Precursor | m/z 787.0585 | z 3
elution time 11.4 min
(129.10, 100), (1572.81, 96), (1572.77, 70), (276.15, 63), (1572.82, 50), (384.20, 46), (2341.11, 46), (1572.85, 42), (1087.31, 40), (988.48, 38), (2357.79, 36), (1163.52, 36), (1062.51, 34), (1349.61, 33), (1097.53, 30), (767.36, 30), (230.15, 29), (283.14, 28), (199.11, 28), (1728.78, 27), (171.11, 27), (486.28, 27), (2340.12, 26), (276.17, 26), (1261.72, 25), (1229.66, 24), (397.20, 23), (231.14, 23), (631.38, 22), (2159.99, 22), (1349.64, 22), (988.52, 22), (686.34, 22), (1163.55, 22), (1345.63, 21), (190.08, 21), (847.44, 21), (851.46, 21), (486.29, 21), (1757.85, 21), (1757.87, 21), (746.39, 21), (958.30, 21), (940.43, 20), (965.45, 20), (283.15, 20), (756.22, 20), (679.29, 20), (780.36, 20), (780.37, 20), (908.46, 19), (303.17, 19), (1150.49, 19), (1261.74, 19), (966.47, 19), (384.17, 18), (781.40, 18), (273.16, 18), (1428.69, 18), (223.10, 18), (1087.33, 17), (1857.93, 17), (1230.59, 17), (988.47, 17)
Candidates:
- TPGQGPDRPQEVSYTDTKVIGN: 90%
Intensity explained: 23% | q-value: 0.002 | Precursor neutral mass: 2358.154 Da | Residues whose order the peaks leave open: T1-P2, G3-Q4, G5-E11, T17-V19, G21-N22
Annotated peaks:
190.08	y2
303.17	y3
631.38	y6
746.39	y7
847.44	y8
1097.53	y10
988.48	y18^2
199.11	b2
384.20	b4
1163.55	b11
1349.64	b13
1728.78	b16
767.36	y14-NH3^2
171.11	a2
781.40	p-NH3^3
283.14	int PGQ

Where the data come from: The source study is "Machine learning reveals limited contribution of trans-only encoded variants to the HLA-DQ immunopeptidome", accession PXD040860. The sample originates from Homo sapiens. Sample conditions: run type: fraction series; strain: IHW09004; material: HLA-homozygous B lymphoblastoid cells; medium: RPMI with 15% fetal bovine serum and sodium pyruvate; extract: HLA-DQ-bound peptides (SPVL3 antibody affinity eluate); fraction: RP-HPLC fraction 18. Protease digestion: not performed. The measurements were made on TripleTOF 5600.